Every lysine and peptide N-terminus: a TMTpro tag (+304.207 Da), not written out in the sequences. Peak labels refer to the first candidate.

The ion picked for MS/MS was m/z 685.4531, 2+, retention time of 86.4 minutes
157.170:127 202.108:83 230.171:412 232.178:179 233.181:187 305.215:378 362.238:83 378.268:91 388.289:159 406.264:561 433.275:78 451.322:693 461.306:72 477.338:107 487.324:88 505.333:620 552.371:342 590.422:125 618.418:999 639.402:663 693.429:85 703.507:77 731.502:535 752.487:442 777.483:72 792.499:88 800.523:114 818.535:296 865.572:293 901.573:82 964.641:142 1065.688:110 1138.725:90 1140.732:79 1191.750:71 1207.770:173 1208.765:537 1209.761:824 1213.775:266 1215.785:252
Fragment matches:
m/z 451.322: y1 +K
m/z 552.371: y2 +T
m/z 639.402: y3 +S
m/z 752.487: y4 +I
m/z 865.572: y5 +I
m/z 964.641: y6 +V
m/z 406.264: b1 +T
m/z 505.333: b2 +V
m/z 618.418: b3 +I
m/z 731.502: b4 +I
m/z 818.535: b5 +S
m/z 487.324: b2-H2O
m/z 800.523: b5-H2O
m/z 901.573: b6-H2O
m/z 378.268: a1
m/z 477.338: a2
m/z 590.422: a3
m/z 703.507: a4
m/z 305.215: tag ion
ID: TVIISTK
Assignment confidence: 0.50
Runners-up: TVLLSTK (confidence 0.50)
Precursor neutral mass: 1368.892 Da

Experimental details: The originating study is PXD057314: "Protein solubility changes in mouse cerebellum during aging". Species of origin: Mus musculus. Tissue fractions separated on short gels, in-gel trypsin digestion, TMT 18-plex labelling, pooling, basic pH RP offline fractionation, then nano C18 RP LC-MS/MS (90 min) on Orbitrap Exploris 480 in data-dependent HCD mode. Experimental condition: run type: fraction series; material: cerebellum; fraction: 30. The peptides result from digestion with trypsin. Instrument = Orbitrap Exploris 480; fragmentation = HCD.